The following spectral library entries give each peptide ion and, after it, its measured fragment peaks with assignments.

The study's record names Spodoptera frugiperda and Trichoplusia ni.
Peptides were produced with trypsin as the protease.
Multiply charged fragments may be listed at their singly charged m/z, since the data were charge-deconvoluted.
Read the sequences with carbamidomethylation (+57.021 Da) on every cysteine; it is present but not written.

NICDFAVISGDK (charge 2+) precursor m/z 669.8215
110.072[19]
116.017[10]
120.081[54] <imm F>
129.102[252] <y1-H2O+>
130.087[52] <y1-NH3+>
131.118[22]
133.043[125] <imm C(cam)>
136.076[49]
141.102[95]
147.077[15]
147.113[103] <y1+>
155.118[167]
157.061[15]
157.134[75]
171.113[13] <int AV>
173.129[19] <int IS-CO>
175.072[14]
175.119[13]
183.113[175] <int IS-H2O>
185.056[22]
185.129[28]
185.165[15] <int VI-CO>
187.108[13]
197.129[11]
199.181[51]
200.139[999] <a2+>
201.123[42] <int IS>
211.108[16] <b2-NH3+>
213.160[15] <int VI>
219.113[25] <int FA>
223.108[29]
226.118[16]
227.175[25]
228.134[127] <b2+>
228.168[15]
229.118[21]
230.059[21]
244.129[13] <y2-H2O+>
245.161[10]
248.070[10] <int CD-CO>
262.140[38] <y2+>
263.102[31] <int DF>
270.145[67]
276.065[105] <int CD>
278.151[31]
288.156[20]
296.157[15]
310.176[18]
318.181[31] <int FAV>
319.160[82] <y3+>
334.139[88] <int DFA>
342.203[35]
373.172[23] <int ISGD>
388.167[29] <b3+>
389.146[17]
395.139[17]
399.133[22]
406.107[11]
406.193[306] <y4+>
410.202[12]
423.133[127] <int CDF>
433.209[60] <int DFAV>
466.176[15]
476.160[11]
477.147[13]
494.170[128] <int CDFA>
501.268[16] <y5-H2O+>
519.278[228] <y5+>
529.167[11]
565.244[31]
593.239[82]
617.237[14]
618.347[103] <y6+>
689.384[99] <y7+>
706.323[14]
747.360[12]
832.479[15]
836.451[91] <y8+>
874.280[19]
951.479[83] <y9+>
1054.375[13]
1093.490[22] <y10-H2O+>
1111.509[149] <y10+>
1151.429[66]
1234.575[25]
Confidence: very high

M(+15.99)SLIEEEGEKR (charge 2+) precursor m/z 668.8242
110.072[125]
115.051[18]
116.071[20]
125.071[24]
126.055[16]
129.066[19]
129.102[129]
130.086[48]
133.043[18]
136.076[39]
143.081[68]
147.113[87]
153.066[21]
155.118[30]
158.092[30] <y1-NH3+>
171.076[90] <b2-CH4SO+>
173.128[28] <int SL-CO>
175.119[477] <y1+>
180.113[19]
183.113[24] <int SL-H2O>
187.072[29] <int EG>
189.069[26]
189.087[23]
198.087[17]
199.071[31]
199.108[23]
199.180[78] <int LI-CO>
201.123[36] <int SL>
207.080[196] <a2+>
211.108[18]
215.139[20] <int IE-CO>
216.098[22]
217.064[45] <b2-H2O+>
218.150[22]
223.156[16]
226.119[90]
227.102[56]
227.175[29] <int LI>
235.075[668] <b2+>
238.119[26]
238.154[18]
240.134[30]
241.082[21]
243.134[40] <int IE>
244.166[22]
248.139[18]
256.165[47]
266.149[151]
267.116[257]
284.161[190] <b3-CH4SO+>
290.146[149]
296.197[37]
302.153[66]
303.214[318] <y2+>
312.137[51]
320.164[108] <a3+>
330.148[137] <b3-H2O+>
340.132[88]
348.158[785] <b3+>
356.145[41]
373.208[170]
386.240[24]
387.243[38]
388.143[19]
397.248[20]
427.163[27]
433.248[38] <a4+>
461.242[35] <b4+>
470.273[15]
472.252[25] <y4-NH3+>
484.242[38]
489.278[232] <y4+>
498.199[22]
502.251[23]
595.310[19] <y10++>
600.307[29] <y5-H2O+>
618.320[233] <y5+>
666.300[22]
710.334[16]
728.347[157]
737.338[19]
747.362[376] <y6+>
762.414[19]
799.383[60]
858.391[238] <y7-H2O+>
862.384[19]
876.404[999] <y7+>
914.410[84]
971.473[17] <y8-H2O+>
972.465[25] <y8-NH3+>
989.489[861] <y8+>
999.467[20]
1102.573[296] <y9+>
1171.596[62] <y10-H2O+>
1181.573[21]
1189.603[114] <y10+>
1199.593[23]
1225.534[24]
1254.628[33]
1272.646[91]
Confidence: very high

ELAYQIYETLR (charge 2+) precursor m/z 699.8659
110.072[382]
120.081[118]
129.066[60]
129.102[83]
130.087[52]
136.076[999] <imm Y>
141.066[35]
147.113[103]
158.092[56] <y1-NH3+>
170.118[30]
175.119[333] <y1+>
181.097[95]
183.113[42]
185.129[29] <int LA>
197.128[223]
199.180[285]
201.123[42]
207.113[194] <int AY-CO>
214.155[51] <int QI-CO>
215.104[43]
215.139[852] <a2+>
223.155[38]
225.099[30]
225.123[131] <b2-H2O+>
227.175[123]
230.150[39]
235.107[103] <int AY>
241.082[27]
242.149[31] <int QI>
243.134[464] <b2+>
245.077[130]
248.160[171]
253.095[98]
268.165[96]
289.162[333]
292.129[210] <int YQ>
296.160[125] <b3-H2O+>
314.171[189] <b3+>
330.129[38]
344.145[186]
345.217[28]
347.228[118]
363.166[94] <int AYQ>
366.177[97]
372.225[41] <y3-NH3+>
376.148[27]
389.250[189] <y3+>
394.165[51]
405.215[30] <int YQI>
431.229[56]
443.213[95]
446.296[48]
451.267[68]
455.177[39]
458.251[148]
459.231[60]
476.250[30] <int LAYQ>
479.261[151]
518.292[146] <y4+>
564.351[47]
575.339[51]
592.345[117]
628.270[39]
630.359[37]
631.360[82]
644.316[37]
664.331[36] <y5-NH3+>
681.356[506] <y5+>
690.366[146]
731.346[115]
739.415[39]
743.300[56]
743.438[30]
744.441[88]
770.422[57]
789.434[109]
794.439[489] <y6+>
813.464[34]
841.463[44]
842.462[55]
844.432[73]
854.440[33]
856.378[31]
899.483[34]
900.468[46]
904.488[101] <y7-H2O+>
905.473[175] <y7-NH3+>
915.468[70]
922.499[378] <y7+>
969.467[263]
1044.511[54]
1056.595[29]
1083.586[30]
1085.564[312] <y8+>
1100.507[31]
1156.598[288] <y9+>
1173.554[70]
1185.636[54]
1213.630[103]
1350.690[63]
Confidence: very high

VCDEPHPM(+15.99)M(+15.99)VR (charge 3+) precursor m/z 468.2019
110.072[633] <imm H>
112.087[37] <imm R-NH3>
115.087[69]
116.017[34]
116.071[32]
117.103[297]
120.081[116]
129.102[268]
130.087[99]
133.043[193] <imm C(cam)>
136.076[151]
138.066[23]
141.102[36]
143.118[117]
147.113[113]
154.087[24]
156.077[38]
157.061[34]
158.092[60] <y1-NH3+>
162.103[35]
166.061[245]
169.097[38]
173.129[24]
175.119[281] <y1+>
181.061[25]
181.096[32]
183.055[38]
185.056[92]
186.124[24]
187.144[74]
191.081[26]
195.090[24]
197.129[24]
199.107[27]
207.124[339]
209.089[27]
217.082[62]
225.099[40]
226.119[40]
227.101[34]
230.059[67]
232.112[61] <a2+>
235.119[629]
243.080[75]
244.166[45]
245.076[67]
248.070[32]
260.107[76] <b2+>
276.065[276]
301.189[32]
333.158[74] <y5++>
337.114[30]
342.127[27]
346.150[61]
357.223[31] <y3-CH4SO+>
364.161[37]
375.133[30] <b3+>
387.098[25]
405.107[175]
421.221[30] <y3+>
440.264[43]
451.188[35]
479.189[43]
497.145[24]
504.263[48] <y4-CH4SO+>
509.289[25]
511.301[35]
531.242[23]
537.315[458]
539.321[22]
572.244[30] <y9++>
573.283[46]
583.307[23]
584.288[46]
594.198[25]
601.313[999] <y5-CH4SO+>
611.220[57]
611.754[47]
612.244[26]
639.217[86]
665.310[357] <y5+>
674.374[100]
720.361[39]
738.372[215] <y6-CH4SO+>
771.427[240]
802.370[126] <y6+>
835.424[408] <y7-CH4SO+>
882.458[95]
899.422[166] <y7+>
900.451[28]
946.456[166]
964.470[34] <y8-CH4SO+>
1010.455[55] <y8-H2O+>
1015.494[35]
1075.628[159]
1079.493[88] <y9-CH4SO+>
1158.498[61]
1175.525[143]
1239.524[169] <y10-CH4SO+>
1303.522[48] <y10+>
Confidence: very high

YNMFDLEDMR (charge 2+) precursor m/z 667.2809
110.072[79]
112.087[34] <imm R-NH3>
119.050[37]
120.081[850] <imm F>
129.102[107]
130.087[66]
136.076[999] <imm Y>
147.044[42]
147.113[129]
157.134[159]
158.092[62] <y1-NH3+>
170.092[54]
173.129[147]
175.119[592] <y1+>
183.150[36]
185.056[40]
185.128[147]
185.164[34]
187.108[93]
191.118[58]
199.181[42]
201.123[149]
203.066[34]
212.103[59]
218.097[32]
229.116[38]
231.061[89]
231.112[35]
233.092[272]
233.165[39]
235.107[38] <int FD-CO>
246.181[32]
250.119[169] <a2+>
261.087[175] <b2-NH3+>
263.103[56] <int FD>
278.114[677] <b2+>
288.203[138]
289.133[56] <y2-NH3+>
305.667[51]
306.159[842] <y2+>
316.130[136]
316.156[32]
318.093[35]
325.186[122]
330.182[32]
344.145[89]
358.174[64]
392.125[63] <b3-NH3+>
394.141[40] <int MFD>
406.697[34]
409.154[40] <b3+>
421.188[108] <y3+>
424.258[39]
426.201[36]
439.293[37]
444.294[39]
451.726[47]
457.725[42]
458.310[39]
488.743[33]
515.330[160]
530.305[43]
539.217[46]
550.228[50] <y4+>
551.220[35]
569.228[105]
570.362[227]
586.368[139]
604.784[72]
629.372[71]
630.383[93]
663.314[371] <y5+>
683.448[64]
728.440[91]
776.361[94]
778.340[363] <y6+>
794.372[98]
798.475[38]
842.490[46]
843.471[164]
851.398[48]
879.560[45]
885.499[50]
920.453[390]
925.408[395] <y7+>
932.456[184]
938.464[137]
946.465[45]
950.464[287]
968.476[180]
990.542[105]
1000.529[181]
1056.448[311] <y8+>
1160.543[42]
1170.494[77] <y9+>
1172.548[33]
1178.554[136]
1190.548[79]
1204.568[35]
1226.573[43]
Confidence: very high

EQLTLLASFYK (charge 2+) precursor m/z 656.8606
110.072[380]
120.081[416] <imm F>
129.066[766]
129.102[328] <y1-H2O+>
130.086[232] <y1-NH3+>
132.077[56]
136.076[309] <imm Y>
143.118[83]
147.076[278]
147.113[465] <y1+>
157.098[70]
157.134[236]
159.076[72]
169.134[273]
171.113[70]
173.129[161]
175.119[187]
183.113[122]
185.093[96]
185.129[345]
185.164[71]
187.144[444]
195.076[80]
197.128[321]
199.181[136]
200.139[58]
201.123[237]
212.103[197]
213.087[238]
215.139[299]
223.071[141]
227.175[113]
228.135[156]
229.119[60]
229.155[253]
230.113[67] <a2+>
233.167[51]
235.107[93]
237.136[68]
240.098[999] <b2-H2O+>
241.082[206] <b2-NH3+>
242.150[65]
254.150[222] <int LAS-H2O>
258.108[596] <b2+>
258.144[170]
272.160[132] <int LAS>
288.134[158]
300.120[114]
308.161[97] <y5++>
310.176[532] <y2+>
310.212[154] <int LTL-H2O>
325.187[427]
326.168[148]
328.223[138] <int LTL>
343.235[82]
353.181[183] <b3-H2O+>
353.219[70]
371.230[102]
376.221[112]
387.271[69]
396.261[66]
401.220[58]
418.707[57]
419.187[90]
424.256[162]
436.217[576]
439.251[52]
454.228[267] <b4-H2O+>
457.244[285] <y3+>
490.263[117]
501.341[67]
520.820[52]
521.314[97]
544.274[434] <y4+>
549.312[65]
554.304[69]
571.281[62]
597.327[70]
602.388[158]
605.288[143]
615.312[536] <y5+>
676.328[171]
686.422[59]
699.340[208]
715.473[193]
728.396[623] <y6+>
828.561[95]
836.355[128]
841.482[411] <y7+>
854.451[139]
925.548[79]
933.366[88]
942.529[284] <y8+>
943.545[165]
944.570[56]
950.397[280]
1001.516[55]
1040.637[116]
1055.612[254] <y9+>
1063.489[108]
Confidence: very high